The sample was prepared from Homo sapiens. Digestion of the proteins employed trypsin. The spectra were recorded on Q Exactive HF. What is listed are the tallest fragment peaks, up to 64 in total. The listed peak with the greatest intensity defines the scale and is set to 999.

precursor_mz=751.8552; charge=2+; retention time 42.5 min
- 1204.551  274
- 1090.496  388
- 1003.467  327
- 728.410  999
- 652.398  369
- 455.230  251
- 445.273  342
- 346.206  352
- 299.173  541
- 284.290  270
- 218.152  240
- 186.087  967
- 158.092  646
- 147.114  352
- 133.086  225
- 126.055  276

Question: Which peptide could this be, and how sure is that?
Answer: NALNSC(cam)DPWVQAK
Est. probability: 0.99

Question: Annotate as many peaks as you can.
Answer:
y6	728.41
b2	186.09
a2	158.09
b3	299.17
y9	1090.50
y1	147.11
y3	346.21
y4	445.27
y8	1003.47
y10	1204.55
y2	218.15

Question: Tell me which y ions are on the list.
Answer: y1, y2, y3, y4, y6, y8, y9 and y10.

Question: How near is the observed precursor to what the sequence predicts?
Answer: m/z calculated: 751.8565. Resulting error: -1.7 ppm.

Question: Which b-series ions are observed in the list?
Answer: b2 and b3.